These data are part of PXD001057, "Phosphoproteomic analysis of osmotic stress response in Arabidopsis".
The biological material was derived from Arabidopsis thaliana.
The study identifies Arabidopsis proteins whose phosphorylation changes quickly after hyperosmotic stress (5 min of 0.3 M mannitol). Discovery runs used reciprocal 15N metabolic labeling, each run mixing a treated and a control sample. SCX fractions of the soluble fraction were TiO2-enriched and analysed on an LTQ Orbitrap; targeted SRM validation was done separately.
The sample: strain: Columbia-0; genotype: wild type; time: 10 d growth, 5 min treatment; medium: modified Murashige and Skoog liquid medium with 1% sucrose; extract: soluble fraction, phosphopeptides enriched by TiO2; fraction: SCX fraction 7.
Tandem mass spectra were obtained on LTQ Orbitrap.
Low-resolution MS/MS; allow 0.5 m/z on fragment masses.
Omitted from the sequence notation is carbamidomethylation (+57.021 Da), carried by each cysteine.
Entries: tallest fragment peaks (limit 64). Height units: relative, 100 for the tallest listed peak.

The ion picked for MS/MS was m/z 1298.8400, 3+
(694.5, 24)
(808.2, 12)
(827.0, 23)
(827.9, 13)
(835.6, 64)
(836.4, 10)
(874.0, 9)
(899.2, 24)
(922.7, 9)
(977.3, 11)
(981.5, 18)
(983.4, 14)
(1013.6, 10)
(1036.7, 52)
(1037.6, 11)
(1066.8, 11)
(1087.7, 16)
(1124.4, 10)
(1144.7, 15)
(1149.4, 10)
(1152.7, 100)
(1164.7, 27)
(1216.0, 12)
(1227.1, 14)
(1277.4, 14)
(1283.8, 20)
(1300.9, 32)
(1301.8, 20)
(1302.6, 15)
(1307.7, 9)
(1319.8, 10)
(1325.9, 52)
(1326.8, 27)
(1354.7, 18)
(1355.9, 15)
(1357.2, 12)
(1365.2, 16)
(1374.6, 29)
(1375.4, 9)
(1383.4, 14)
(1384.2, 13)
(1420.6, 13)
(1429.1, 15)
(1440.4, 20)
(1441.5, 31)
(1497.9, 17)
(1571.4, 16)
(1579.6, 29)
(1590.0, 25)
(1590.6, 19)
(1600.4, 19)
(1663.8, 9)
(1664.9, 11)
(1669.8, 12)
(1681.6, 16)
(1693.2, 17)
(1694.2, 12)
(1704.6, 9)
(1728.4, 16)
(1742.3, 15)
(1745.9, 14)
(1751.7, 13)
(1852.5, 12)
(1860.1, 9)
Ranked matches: unidentified
Precursor neutral mass: 3893.498 Da